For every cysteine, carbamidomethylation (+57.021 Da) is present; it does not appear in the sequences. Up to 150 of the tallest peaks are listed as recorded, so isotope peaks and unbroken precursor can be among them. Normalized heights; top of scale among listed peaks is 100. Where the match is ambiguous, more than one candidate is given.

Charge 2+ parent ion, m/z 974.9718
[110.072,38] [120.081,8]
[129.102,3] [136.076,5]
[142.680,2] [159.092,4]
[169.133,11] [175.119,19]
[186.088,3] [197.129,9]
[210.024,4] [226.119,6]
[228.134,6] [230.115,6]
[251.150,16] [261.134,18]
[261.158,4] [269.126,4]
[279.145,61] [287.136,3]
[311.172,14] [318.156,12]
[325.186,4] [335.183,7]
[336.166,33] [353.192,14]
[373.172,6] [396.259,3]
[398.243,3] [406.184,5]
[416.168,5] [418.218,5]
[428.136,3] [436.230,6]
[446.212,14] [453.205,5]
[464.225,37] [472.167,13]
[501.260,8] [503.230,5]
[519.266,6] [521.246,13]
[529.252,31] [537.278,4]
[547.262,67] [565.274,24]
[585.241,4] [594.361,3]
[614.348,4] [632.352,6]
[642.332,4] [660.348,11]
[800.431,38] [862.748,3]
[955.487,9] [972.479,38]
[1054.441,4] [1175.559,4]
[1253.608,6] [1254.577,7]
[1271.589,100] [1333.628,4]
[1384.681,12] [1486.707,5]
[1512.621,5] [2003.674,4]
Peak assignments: 175.119 (y1 +R), 800.431 (y6), 972.479 (y8 +GD), 1271.589 (y11 +PSD), 1384.681 (y12 +I), 279.145 (b2 +(fo)-IH), 336.166 (b3 +G), 464.225 (b4 +Q), 565.274 (b5 +T), 261.134 (b2-H2O), 318.156 (b3-H2O), 446.212 (b4-H2O), 547.262 (b5-H2O), 660.348 (b6-H2O), 251.150 (a2), 436.230 (a4), 537.278 (a5), 186.088 (int. GQ), 230.115 (int. QT), 261.158 (int. IF), 269.126 (int. GQT-H2O), 287.136 (int. GQT), 472.167 (int. PSDGD), 110.072 (H immonium), 120.081 (F immonium), 136.076 (Y immonium)
What it could be:
  (fo)-IHGQTIPSDGDIFTYTR: probable
Chemical formula: C86H129N23O29
Calculated monoisotopic mass: 1947.9327 Da
Precursor error: -1.9 ppm
Share of listed intensity explained: 70%
Cleavages seen: 8 of 16
Protein: Aldehyde dehydrogenase 1A1 (Aldh1a1, P24549)
Protein positions: 140-156
Observed mass: 1947.929 Da
Residues the ladder does not order: I1-H2, P7-D9, G10-D11, I12-T16

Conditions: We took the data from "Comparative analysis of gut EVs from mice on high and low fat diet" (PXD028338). Taxon: Mus musculus. The sample: material: small intestine-derived extracellular vesicles; treatment: high-fat diet; extract: ultracentrifugation and sucrose cushion EV pellet. Protease for the digest: trypsin. Analysis was carried out on Q Exactive HF.